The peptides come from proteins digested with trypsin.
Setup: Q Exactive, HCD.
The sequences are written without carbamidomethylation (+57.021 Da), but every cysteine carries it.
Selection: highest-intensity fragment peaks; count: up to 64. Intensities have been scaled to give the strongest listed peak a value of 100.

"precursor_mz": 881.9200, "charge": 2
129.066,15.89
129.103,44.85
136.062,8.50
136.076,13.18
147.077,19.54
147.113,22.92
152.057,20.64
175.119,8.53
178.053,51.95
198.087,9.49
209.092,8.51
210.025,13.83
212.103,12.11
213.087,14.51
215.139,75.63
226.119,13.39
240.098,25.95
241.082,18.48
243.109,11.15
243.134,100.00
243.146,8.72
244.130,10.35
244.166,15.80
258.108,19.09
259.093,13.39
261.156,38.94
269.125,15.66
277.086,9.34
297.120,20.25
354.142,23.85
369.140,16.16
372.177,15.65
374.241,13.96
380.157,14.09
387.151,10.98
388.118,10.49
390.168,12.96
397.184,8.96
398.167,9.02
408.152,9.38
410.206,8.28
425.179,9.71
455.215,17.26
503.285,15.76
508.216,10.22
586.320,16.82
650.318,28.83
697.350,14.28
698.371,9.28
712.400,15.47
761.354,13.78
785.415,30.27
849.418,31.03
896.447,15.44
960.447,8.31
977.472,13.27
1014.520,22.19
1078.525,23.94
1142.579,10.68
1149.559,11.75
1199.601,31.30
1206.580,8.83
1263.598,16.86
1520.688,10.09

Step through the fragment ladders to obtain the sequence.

The 2+ precursor ion, m/z 881.9200, has neutral mass 1761.825 Da.

y ions, from the C-terminus, starting at water plus a proton (19.018):
y1 147.113: +128.095 = K
y2 261.156: +114.043 = N
y3 374.241: +113.085 = L/I
y4 503.285: +129.044 = E
y5 650.318: +147.033 = M(+15.99)
y7 849.418: +199.100 = a gap that may be A + Q (this step gives no order)
y8 977.472: +128.054 = Q
y9 1078.525: +101.053 = T
y10 1149.559: +71.034 = A
y11 1206.580: +57.021 = G
y12 1263.598: +57.018 = G
The whole peptide (MH+) lies 499.23 above the last y ion, matching a gap, left open

Take a proton (1.007) as the start and read the b series from the N-terminus:
b2 243.134: +242.127 = a gap that may be E + L/I, or K + N (this step gives no order)
b3 372.177: +129.043 = E

Across the two ladders, b 372.177 to the complement of y 1263.598: 128.07 = Q

The steps fix [242.127 Da]EQGGATQ[199.100 Da]M(ox)ELNK, where a mass stands for residues that they leave open. L is written for L/I.

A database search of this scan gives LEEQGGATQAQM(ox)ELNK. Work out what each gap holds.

242.127 = LE (calculated 242.127)
199.100 = AQ (calculated 199.096)
Its calculated mass is 1761.820 Da, and the precursor gives 1761.825.

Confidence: 0.99
Matched peaks:
- y1, 147.113
- y2, 261.156
- y3, 374.241
- y4, 503.285
- y5, 650.318
- y7, 849.418
- y8, 977.472
- y9, 1078.525
- y10, 1149.559
- y11, 1206.580
- y12, 1263.598
- b2, 243.134
- b3, 372.177
- y1-H2O, 129.103
- y2-H2O, 243.146
- y2-NH3, 244.130
- y5-CH4SO, 586.320
- y6-NH3, 761.354
- y7-CH4SO, 785.415
- y8-NH3, 960.447
- y9-CH4SO, 1014.520
- y11-CH4SO, 1142.579
- y12-CH4SO, 1199.601
- a2, 215.139
- int(QGG), 243.109
- int(EEQ-H2O), 369.140
- int(EEQ), 387.151
- int(M(ox)EL), 390.168